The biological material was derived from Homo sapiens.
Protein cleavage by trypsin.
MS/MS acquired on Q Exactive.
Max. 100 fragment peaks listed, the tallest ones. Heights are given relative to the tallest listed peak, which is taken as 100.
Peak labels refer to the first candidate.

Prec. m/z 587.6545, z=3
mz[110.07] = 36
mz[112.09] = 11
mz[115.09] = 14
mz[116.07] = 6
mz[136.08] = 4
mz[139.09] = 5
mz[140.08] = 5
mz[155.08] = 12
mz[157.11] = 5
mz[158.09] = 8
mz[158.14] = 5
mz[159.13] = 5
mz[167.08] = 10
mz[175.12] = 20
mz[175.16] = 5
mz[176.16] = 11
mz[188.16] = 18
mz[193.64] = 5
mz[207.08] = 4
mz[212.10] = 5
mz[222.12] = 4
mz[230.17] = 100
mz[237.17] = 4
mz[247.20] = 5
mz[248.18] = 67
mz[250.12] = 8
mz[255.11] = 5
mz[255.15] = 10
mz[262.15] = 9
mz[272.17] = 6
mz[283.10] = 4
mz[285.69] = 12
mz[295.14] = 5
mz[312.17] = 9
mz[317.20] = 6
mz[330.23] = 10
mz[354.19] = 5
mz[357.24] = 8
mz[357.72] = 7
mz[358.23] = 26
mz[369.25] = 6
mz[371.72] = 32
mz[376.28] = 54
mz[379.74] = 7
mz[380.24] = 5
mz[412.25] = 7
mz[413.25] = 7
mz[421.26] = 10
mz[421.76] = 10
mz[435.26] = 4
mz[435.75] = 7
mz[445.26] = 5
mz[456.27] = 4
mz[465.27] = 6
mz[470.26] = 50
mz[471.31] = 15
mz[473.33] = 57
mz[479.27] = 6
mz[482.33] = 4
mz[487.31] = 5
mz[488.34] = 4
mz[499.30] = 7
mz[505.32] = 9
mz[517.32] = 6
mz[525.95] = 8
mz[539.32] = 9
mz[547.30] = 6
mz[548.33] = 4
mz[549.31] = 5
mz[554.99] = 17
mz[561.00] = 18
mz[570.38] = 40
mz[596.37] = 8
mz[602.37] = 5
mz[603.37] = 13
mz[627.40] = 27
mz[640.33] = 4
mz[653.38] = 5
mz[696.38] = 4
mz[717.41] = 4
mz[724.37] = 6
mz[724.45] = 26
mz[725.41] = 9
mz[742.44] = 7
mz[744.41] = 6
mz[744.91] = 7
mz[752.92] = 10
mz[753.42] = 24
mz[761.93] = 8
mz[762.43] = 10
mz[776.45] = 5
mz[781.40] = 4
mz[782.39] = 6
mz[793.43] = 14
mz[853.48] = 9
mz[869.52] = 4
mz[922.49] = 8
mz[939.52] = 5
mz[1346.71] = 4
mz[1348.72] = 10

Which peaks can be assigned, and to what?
[(230.17, "intact tag"), (473.33, "y2"), (376.28, "y1"), (470.26, "b6-H3PO4²⁺"), (570.38, "y3"), (371.72, "b4²⁺"), (627.40, "y4"), (724.45, "y5"), (358.23, "b1"), (554.99, "precursor-H3PO4³⁺"), (471.31, "b2"), (285.69, "y3²⁺"), (112.09, "imm. R-NH3"), (330.23, "a1"), (725.41, "b4-NH3"), (539.32, "y8-H3PO4²⁺"), (853.48, "b5-NH3"), (435.75, "b5²⁺"), (742.44, "b4"), (547.30, "b8-H3PO4²⁺"), (653.38, "y10-H3PO4²⁺"), (939.52, "b6-H3PO4"), (237.17, "y2²⁺")]

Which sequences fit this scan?
(tmt)-QLDRQS(ph)PGPPK(tmt), 99%

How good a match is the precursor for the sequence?
Since the calculated m/z is 587.6535, the error works out to +1.6 ppm.